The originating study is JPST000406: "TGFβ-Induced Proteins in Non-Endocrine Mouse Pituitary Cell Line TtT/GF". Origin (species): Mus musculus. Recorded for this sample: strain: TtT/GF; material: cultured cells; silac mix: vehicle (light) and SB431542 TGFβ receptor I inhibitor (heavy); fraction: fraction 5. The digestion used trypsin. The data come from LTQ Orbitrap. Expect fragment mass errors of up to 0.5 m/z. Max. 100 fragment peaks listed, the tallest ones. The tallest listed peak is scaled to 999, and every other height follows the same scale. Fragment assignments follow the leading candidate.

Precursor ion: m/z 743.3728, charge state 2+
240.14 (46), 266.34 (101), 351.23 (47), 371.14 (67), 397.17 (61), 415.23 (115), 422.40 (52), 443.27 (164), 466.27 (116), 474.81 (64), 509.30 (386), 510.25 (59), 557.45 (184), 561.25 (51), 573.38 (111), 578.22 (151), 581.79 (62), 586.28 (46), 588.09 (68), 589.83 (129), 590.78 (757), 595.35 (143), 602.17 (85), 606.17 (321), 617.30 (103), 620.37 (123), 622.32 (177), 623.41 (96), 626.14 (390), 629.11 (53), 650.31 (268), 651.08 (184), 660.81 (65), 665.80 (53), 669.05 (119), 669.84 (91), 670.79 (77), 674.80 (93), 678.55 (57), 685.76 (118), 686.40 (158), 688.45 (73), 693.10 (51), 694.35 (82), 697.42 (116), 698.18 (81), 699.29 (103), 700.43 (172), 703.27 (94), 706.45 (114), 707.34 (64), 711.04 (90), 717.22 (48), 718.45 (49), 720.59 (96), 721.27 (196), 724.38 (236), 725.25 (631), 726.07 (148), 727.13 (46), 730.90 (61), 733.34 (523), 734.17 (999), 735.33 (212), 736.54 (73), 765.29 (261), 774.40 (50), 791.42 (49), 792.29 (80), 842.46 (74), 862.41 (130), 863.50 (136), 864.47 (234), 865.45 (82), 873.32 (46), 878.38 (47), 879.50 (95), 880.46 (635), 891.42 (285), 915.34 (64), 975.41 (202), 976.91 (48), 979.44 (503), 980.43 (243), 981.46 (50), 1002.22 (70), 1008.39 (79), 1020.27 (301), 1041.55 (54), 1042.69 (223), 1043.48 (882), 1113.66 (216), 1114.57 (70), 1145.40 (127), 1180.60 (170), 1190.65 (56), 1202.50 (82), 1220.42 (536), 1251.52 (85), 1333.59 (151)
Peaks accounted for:
266.34  y2
466.27  y4
595.35  y5
694.35  y6
765.29  y7
880.46  y8
1043.48  y9
1180.60  y10
590.78  y10++
1251.52  y11
626.14  y11++
443.27  b4
606.17  b5
721.27  b6
792.29  b7
891.42  b8
1020.27  b9
1220.42  b11
1333.59  b12
862.41  y8-H2O
588.09  b5-H2O
703.27  b6-H2O
774.40  b7-H2O
873.32  b8-H2O
1002.22  b9-H2O
1202.50  b11-H2O
415.23  a4
578.22  a5 or y5-NH3
734.17  precursor-H2O++
Hits:
#1 FSAHYDAVEAELK(+6) | 0.99
Modified residues: a heavy SILAC label on K13
Chemical formula: C61[13C]6H98N16O22
Precursor error: +4.5 ppm
Matched intensity: 46%
Cleavages seen: 10 of 12
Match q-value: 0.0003
Precursor neutral mass: 1484.731 Da